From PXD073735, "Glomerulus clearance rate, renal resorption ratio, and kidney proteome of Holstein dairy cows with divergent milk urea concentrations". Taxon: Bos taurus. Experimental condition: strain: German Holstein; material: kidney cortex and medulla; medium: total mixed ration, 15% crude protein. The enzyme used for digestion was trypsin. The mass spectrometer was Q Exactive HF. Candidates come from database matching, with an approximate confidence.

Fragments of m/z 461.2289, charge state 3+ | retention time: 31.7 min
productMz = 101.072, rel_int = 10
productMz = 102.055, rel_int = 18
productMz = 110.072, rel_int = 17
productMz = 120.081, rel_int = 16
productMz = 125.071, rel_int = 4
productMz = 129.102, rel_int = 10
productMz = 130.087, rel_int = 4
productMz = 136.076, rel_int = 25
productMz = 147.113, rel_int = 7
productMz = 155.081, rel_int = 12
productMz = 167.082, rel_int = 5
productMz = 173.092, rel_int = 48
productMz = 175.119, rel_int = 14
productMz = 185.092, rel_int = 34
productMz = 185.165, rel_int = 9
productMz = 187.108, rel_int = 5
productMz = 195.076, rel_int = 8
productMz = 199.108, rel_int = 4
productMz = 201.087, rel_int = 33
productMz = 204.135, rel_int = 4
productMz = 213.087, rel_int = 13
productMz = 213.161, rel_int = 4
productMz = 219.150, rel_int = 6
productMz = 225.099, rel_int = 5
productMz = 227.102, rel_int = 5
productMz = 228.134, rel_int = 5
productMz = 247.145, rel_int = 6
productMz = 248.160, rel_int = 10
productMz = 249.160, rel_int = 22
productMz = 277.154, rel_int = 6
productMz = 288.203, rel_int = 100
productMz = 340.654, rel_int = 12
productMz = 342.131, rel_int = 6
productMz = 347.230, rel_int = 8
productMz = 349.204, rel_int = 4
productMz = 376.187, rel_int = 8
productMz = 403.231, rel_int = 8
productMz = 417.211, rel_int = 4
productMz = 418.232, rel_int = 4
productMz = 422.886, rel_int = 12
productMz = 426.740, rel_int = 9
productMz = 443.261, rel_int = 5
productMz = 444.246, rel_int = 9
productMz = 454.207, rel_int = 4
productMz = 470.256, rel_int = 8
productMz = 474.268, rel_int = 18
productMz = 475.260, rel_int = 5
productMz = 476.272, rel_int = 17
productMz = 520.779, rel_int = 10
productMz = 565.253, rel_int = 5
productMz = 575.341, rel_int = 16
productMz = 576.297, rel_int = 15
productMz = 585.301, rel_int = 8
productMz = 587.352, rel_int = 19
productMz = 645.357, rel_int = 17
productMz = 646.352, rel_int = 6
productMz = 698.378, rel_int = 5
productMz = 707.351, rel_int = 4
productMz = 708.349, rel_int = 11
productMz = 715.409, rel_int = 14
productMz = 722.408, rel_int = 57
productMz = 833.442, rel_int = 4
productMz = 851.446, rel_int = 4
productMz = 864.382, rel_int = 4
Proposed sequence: DPETSHQLADLR
Probability: 99%
PTMs: none
Precursor error: +1.1 ppm
Share of listed intensity explained: 43%
Backbone bonds with an ion: 11 of 11
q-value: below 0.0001
Protein match: Serine hydroxymethyltransferase, mitochondrial (SHMT2, Q3SZ20)
Taxon: Bos taurus
Order not fixed by the main ion series: none
Assignments: y1+ (175.119), y2+ (288.203), y3+ (403.231), y4+ (474.268), y5+ (587.352), y6+ (715.409), y7++ (426.740), y8++ (470.256), y9++ (520.779), y10++ (585.301), y11+++ (422.886), b2+ (213.087), b3+ (342.131), y6-NH3+ (698.378), y6-H2O++ (349.204), y10-H2O++ (576.297), b2-H2O+ (195.076), a2+ (185.092), int. TSHQ (454.207), imm. Q (101.072), imm. E (102.055), imm. H (110.072)